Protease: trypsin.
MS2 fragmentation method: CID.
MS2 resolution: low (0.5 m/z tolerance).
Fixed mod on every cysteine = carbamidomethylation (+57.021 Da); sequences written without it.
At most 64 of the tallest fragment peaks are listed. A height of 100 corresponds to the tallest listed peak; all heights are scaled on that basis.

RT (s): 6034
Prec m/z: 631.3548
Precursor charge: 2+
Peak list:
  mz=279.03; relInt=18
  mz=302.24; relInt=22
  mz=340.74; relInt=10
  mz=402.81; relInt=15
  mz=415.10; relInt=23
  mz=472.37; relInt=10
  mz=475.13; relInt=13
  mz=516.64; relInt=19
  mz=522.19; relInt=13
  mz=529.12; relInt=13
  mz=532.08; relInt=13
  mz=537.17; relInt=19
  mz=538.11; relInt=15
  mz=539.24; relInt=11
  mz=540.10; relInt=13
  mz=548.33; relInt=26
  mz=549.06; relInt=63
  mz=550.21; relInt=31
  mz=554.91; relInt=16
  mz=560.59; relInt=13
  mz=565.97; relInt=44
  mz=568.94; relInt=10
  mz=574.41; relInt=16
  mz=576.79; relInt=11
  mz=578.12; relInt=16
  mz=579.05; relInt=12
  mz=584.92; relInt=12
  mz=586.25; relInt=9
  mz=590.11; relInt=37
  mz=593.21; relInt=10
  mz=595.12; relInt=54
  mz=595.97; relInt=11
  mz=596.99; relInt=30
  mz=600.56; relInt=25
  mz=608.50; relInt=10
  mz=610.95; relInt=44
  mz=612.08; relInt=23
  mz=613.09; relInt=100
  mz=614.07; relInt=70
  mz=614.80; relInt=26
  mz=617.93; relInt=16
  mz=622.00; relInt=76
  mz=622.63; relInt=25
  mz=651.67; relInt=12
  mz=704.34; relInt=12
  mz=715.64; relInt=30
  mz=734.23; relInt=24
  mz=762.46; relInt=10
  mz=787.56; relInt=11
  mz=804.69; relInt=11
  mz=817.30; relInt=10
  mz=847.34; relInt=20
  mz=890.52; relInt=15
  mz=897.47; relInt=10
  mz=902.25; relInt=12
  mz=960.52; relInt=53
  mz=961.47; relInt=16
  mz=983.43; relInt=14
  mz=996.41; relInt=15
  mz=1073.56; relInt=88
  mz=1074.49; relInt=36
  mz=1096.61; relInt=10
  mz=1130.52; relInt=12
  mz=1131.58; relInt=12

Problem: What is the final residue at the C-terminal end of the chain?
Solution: Leucine or isoleucine (L/I).

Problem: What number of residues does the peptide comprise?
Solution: It has 12 residues.

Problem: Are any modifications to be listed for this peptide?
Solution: Nope.

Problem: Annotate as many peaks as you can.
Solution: 302.24 (y3), 415.10 (y4), 787.56 (y8), 902.25 (y9), 475.13 (b4), 734.23 (b7), 847.34 (b8), 960.52 (b9), 1073.56 (b10), 1130.52 (b11), 622.00 (p-18^2), 961.47 (b9 isotope), 1074.49 (b10 isotope)

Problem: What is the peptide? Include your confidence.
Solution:
#1 VFLDSGDLLLGL: very strong, 99%

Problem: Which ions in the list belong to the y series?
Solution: y3, y4, y8 and y9.

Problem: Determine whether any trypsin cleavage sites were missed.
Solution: There are none.

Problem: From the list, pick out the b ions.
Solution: b4, b7, b8, b9, b10 and b11.

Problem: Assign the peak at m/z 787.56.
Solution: The m/z 787.56 peak is y8, meaning the last 8 residues (SGDLLLGL), charge 1+.